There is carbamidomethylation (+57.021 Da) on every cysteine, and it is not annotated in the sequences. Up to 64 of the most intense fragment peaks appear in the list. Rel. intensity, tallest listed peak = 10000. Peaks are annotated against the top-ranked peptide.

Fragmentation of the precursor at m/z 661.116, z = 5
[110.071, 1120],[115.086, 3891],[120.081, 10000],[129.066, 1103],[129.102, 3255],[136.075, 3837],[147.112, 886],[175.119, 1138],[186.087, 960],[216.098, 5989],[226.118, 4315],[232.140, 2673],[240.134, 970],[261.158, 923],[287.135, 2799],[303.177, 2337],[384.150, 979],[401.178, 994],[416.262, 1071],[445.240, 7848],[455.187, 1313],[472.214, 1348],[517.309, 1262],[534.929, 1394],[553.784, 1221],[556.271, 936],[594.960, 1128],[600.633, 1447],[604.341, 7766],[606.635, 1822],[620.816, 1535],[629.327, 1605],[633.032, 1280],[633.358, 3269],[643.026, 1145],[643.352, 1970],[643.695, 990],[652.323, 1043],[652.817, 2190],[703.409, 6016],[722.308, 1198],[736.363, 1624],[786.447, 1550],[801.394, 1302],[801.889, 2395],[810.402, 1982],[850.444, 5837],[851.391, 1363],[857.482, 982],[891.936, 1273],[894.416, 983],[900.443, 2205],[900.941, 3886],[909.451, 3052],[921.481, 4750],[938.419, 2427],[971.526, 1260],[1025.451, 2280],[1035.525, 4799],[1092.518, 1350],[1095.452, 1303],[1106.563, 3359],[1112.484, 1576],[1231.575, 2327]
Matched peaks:
* 147.112 = y1
* 261.158 = y2
* 445.240 = y4
* 736.363 = y6
* 851.391 = y7
* 938.419 = y8
* 1025.451 = y9
* 1112.484 = y10
* 810.402 = b15^2
* 909.451 = b17^2
* 606.635 = b17^3
* 129.102 = y1-18
* 556.271 = y5-17
* 1095.452 = y10-17
* 240.134 = b2-17
* 120.081 = b2-18^2
* 801.394 = b15-18^2
* 801.889 = b15-17^2
* 900.443 = b17-18^2
* 900.941 = b17-17^2
* 110.071 = immonium H
* 136.075 = immonium Y
Proposed sequence: QKQGGVQPGKEHVMDPTPQFSSSDYQPSNK
Certainty: highly likely
PTMs: none
Molecular formula: C141H217N41O49S
Monoisotopic mass: 3300.5470 Da
Cleavages seen: 10 of 29
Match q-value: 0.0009
Observed mass: 3300.544 Da
Residues the ladder does not order: Q1-D15, P16-T17, P18-F20, Y25-Q26, P27-S28
Probably mixed in: TNANAM[+15.9949]VSTLAGR/2 at m/z 661.33, with y1 175.119, b2 216.098, y2 232.140, b3 287.135, y3 303.177, b4 401.178, y4 416.262, b5 472.214, y5 517.309, y6 604.341, y7 703.409, y8 850.444, y9 921.481, y10 1035.525, y11 1106.563

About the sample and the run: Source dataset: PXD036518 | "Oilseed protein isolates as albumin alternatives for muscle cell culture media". Sample details: organism: Brassica napus; material: rapeseed protein isolate; extract: alkaline extraction, acid precipitation, soluble at pH 7.2, ultrafiltration 3 kDa. Protease for the digest: trypsin. MS/MS on Orbitrap Exploris 480, fragmentation by HCD.